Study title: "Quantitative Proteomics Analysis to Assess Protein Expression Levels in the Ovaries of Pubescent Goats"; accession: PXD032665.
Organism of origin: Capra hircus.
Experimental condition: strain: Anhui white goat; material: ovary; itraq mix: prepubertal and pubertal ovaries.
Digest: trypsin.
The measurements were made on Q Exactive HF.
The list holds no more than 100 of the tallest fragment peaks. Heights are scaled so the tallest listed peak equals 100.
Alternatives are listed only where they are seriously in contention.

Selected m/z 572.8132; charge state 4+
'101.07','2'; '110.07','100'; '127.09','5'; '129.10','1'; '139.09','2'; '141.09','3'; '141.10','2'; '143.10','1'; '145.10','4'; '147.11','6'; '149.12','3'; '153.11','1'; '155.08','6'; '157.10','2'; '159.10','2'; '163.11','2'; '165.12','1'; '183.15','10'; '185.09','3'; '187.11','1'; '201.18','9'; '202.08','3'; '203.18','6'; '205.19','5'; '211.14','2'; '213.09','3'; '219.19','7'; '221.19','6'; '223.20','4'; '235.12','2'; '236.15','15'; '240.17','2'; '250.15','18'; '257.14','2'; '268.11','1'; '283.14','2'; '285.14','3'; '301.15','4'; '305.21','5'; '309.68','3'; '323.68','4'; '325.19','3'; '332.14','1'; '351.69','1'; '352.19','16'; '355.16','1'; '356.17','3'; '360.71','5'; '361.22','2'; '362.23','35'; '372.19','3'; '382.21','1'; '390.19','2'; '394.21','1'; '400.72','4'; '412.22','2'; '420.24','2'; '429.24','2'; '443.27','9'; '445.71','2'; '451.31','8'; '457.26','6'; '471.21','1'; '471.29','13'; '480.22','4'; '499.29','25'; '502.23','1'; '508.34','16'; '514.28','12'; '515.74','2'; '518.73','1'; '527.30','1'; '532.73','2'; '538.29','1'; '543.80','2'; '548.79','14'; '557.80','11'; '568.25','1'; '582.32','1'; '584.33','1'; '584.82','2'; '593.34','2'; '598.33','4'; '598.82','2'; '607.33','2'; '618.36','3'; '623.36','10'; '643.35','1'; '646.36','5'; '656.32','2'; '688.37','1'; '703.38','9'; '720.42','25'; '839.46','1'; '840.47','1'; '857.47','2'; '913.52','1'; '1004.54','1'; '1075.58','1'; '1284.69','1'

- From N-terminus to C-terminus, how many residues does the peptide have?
  Number of residues: 16.

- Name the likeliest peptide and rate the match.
  [iTRAQ8plex]-GHFGPINSVAFHPDGK[iTRAQ8plex]
Estimated probability: 99%
Other contenders: none

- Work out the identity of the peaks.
  y1 +K[iTRAQ8plex] 451.31; y2 +G 508.34; y3 +D 623.36; y4 +P 720.42; y4++ 360.71; y5 +H 857.47; y5++ 429.24; y6 +F 1004.54; y7 +A 1075.58; y7++ 538.29; y10++ +NSV 688.37; b1 +[iTRAQ8plex]-G 362.23; b2 +H 499.29; b2++ 250.15; b3 +F 646.36; b3++ 323.68; b4 +G 703.38; b4++ 352.19; b5++ +P 400.72; b6 +I 913.52; b6++ 457.26; b7++ +N 514.28; b8++ +S 557.80; b9++ +V 607.33; b10 +A 1284.69; y5-H2O 839.46; y5-H2O++ 420.24; b8-H2O++ 548.79; b9-H2O++ 598.33; b9-NH3++ 598.82; a2 471.29; a3 618.36; int. GP-CO 127.09; int. GP 155.08; int. PI-CO 183.15; int. PD-CO 185.09; int. SV 187.11; int. NS 202.08; int. PI 211.14; int. PD 213.09; int. HP 235.12; int. HF-CO 257.14; int. NSV-H2O 283.14; int. HF 285.14; int. NSV 301.15; int. PIN 325.19; int. AFH 356.17; int. PINS 412.22; imm H 110.07

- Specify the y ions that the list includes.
  y1, y2, y3, y4, y5, y6, y7 and y10.

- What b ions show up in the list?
  b1, b2, b3, b4, b5, b6, b7, b8, b9 and b10.

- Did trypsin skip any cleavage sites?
  Count: 0.

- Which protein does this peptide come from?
  Eukaryotic translation initiation factor 3 subunit I (EIF3I, A0A452FJF7), residues 283 to 298.